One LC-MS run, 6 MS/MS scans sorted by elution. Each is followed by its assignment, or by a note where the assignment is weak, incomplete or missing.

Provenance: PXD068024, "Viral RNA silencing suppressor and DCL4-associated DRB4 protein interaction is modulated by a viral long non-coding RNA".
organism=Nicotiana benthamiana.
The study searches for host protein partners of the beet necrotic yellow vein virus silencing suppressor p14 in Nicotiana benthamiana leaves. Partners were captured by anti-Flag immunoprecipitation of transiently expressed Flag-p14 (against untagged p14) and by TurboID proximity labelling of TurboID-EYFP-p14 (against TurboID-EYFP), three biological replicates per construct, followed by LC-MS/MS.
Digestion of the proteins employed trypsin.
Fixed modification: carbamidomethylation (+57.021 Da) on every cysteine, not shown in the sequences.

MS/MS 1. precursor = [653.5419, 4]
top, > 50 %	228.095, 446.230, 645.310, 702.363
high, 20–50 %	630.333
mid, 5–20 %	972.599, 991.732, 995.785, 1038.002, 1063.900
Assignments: nothing assigned
Match: none found

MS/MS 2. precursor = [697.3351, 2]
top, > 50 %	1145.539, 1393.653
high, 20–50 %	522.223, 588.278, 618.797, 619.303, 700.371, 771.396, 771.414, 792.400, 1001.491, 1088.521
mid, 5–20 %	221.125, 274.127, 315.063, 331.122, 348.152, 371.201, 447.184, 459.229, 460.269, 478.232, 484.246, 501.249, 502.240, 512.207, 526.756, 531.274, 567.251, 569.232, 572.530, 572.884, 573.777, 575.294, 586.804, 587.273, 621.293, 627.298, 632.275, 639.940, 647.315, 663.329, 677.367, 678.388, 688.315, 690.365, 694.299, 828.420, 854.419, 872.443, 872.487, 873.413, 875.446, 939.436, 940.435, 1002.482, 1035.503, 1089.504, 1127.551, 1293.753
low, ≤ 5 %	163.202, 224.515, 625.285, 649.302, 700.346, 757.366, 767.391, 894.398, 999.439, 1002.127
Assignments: [(371.201, "y_3"), (587.273, "y_5"), (700.371, "y_6"), (771.396, "y_7"), (872.443, "y_8"), (1001.491, "y_9"), (501.249, "y_9²⁺"), (1088.521, "y_10"), (1145.539, "y_11"), (522.223, "b_5"), (694.299, "b_7"), (1127.551, "y_11-H2O"), (221.125, "a_2"), (688.315, "p-H2O²⁺"), (1393.653, "p")]
Match: TFGSETALESHSK
Conf.: 99%

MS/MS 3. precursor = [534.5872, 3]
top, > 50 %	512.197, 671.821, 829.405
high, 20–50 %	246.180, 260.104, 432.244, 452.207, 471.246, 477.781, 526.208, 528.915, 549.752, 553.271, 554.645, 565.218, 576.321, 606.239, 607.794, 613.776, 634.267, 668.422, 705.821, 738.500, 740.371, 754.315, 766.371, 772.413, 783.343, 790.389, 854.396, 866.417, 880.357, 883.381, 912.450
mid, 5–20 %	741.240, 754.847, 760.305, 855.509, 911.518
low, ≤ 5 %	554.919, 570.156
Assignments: [(246.180, "y_2"), (432.244, "y_4"), (471.246, "y_9²⁺"), (607.794, "y_12²⁺"), (671.821, "y_14²⁺"), (260.104, "b_2"), (634.267, "b_13-H2O²⁺")]
Match: QMGASGELGHAMDAVK
Conf.: 55%

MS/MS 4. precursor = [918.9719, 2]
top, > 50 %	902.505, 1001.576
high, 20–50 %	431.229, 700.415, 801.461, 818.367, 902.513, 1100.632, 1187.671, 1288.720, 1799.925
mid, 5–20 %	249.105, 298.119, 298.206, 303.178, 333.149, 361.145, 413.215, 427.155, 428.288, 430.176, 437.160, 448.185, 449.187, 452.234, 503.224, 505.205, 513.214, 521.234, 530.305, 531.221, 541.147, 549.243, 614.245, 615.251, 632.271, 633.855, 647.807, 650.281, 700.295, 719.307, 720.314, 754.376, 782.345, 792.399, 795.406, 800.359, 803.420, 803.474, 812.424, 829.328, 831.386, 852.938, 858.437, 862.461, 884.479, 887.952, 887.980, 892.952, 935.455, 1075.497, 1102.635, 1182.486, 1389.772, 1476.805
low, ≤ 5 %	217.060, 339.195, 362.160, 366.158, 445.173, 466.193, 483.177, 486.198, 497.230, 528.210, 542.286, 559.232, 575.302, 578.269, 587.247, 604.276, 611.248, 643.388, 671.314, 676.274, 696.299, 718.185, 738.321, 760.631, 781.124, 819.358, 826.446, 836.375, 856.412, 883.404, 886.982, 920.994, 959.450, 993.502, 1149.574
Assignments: nothing assigned
Match: no peptide assigned

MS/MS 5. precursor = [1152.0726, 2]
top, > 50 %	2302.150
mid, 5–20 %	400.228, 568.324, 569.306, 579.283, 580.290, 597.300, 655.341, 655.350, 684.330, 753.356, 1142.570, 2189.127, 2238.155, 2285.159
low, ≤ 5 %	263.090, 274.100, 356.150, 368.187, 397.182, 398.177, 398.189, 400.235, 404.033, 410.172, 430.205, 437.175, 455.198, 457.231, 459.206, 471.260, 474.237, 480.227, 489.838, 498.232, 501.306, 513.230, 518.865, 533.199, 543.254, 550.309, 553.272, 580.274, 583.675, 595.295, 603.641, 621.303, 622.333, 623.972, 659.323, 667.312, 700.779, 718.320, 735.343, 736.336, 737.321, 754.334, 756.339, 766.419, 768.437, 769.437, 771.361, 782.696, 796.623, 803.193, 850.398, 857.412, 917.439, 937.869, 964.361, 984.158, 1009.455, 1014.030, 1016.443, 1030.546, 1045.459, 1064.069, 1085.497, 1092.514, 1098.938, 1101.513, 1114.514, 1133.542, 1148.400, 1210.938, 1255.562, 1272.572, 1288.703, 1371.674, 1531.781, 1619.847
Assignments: nothing assigned
Match: unassigned

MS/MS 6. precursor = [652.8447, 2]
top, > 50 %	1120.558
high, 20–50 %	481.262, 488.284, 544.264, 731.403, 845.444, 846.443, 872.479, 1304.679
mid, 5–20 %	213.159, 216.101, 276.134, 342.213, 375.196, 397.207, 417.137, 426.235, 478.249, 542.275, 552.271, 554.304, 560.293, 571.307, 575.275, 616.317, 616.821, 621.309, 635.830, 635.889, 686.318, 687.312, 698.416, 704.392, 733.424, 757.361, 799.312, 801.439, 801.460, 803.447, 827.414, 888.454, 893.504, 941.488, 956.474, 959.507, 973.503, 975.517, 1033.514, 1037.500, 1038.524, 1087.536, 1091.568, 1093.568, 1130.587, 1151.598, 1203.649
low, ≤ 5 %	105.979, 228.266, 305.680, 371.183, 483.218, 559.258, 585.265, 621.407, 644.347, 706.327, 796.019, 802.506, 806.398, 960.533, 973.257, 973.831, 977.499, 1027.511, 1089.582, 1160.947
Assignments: [(375.196, "y_3"), (488.284, "y_4"), (845.444, "y_7"), (973.503, "y_8"), (1120.558, "y_9"), (575.275, "b_5"), (1130.587, "b_10"), (827.414, "y_7-H2O"), (956.474, "y_8-NH3"), (478.249, "y_8-H2O²⁺"), (552.271, "y_9-NH3²⁺"), (686.318, "b_6-H2O"), (687.312, "b_6-NH3")]
Match: AIFQDELIAER
Conf.: 90%